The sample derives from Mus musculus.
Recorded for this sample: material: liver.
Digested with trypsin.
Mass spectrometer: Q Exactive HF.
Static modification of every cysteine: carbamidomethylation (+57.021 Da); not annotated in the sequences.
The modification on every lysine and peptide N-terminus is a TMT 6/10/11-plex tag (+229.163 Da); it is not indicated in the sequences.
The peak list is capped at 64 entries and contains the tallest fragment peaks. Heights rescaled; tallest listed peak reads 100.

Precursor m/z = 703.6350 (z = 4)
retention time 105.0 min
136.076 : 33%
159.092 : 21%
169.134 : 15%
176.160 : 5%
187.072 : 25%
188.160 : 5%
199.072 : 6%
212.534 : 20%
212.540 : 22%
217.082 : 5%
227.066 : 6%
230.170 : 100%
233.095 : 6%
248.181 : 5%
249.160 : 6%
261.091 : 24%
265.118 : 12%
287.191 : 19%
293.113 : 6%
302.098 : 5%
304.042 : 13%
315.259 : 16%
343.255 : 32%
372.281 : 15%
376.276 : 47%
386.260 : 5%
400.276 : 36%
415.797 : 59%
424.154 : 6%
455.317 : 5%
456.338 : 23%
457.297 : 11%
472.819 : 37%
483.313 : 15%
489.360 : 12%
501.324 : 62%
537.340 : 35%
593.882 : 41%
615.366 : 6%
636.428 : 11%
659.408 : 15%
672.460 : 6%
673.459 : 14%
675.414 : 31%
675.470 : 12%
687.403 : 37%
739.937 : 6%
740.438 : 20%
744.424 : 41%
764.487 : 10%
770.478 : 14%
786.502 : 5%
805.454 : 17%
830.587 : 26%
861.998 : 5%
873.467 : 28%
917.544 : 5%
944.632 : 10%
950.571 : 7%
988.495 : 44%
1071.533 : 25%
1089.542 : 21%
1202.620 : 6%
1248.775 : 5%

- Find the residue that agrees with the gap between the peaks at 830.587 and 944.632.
  Measured gap 114.045 versus residue mass 114.043: a match to asparagine (N).

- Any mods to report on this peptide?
  None to report.

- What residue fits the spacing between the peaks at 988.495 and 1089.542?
  Measured gap 101.047 versus residue mass 101.048: a match to threonine (T).

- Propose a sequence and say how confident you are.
  GITWGEDTLMEYLENPKK 99%

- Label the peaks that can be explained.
  376.276 → y1
830.587 → y3
415.797 → y3^2
944.632 → y4
472.819 → y4^2
537.340 → y5^2
593.882 → y6^2
675.414 → y7^2
739.937 → y8^2
805.454 → y9^2
861.998 → y10^2
287.191 → b1
400.276 → b2
501.324 → b3
687.403 → b4
744.424 → b5
873.467 → b6
988.495 → b7
1089.542 → b8
1202.620 → b9
483.313 → b3-H2O
1071.533 → b8-H2O
372.281 → a2
659.408 → a4
187.072 → int. GE
199.072 → int. DT-H2O
217.082 → int. DT
233.095 → int. ME-CO
261.091 → int. ME
265.118 → int. EY-CO
293.113 → int. EY
302.098 → int. GED
424.154 → int. MEY
455.317 → int. PK
136.076 → Imm-Y
159.092 → Imm-W
230.170 → intact tag

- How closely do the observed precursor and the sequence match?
  That is an error of -0.9 ppm, since the calculated m/z is 703.6356.

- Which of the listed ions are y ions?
  y1, y3, y4, y5, y6, y7, y8, y9 and y10.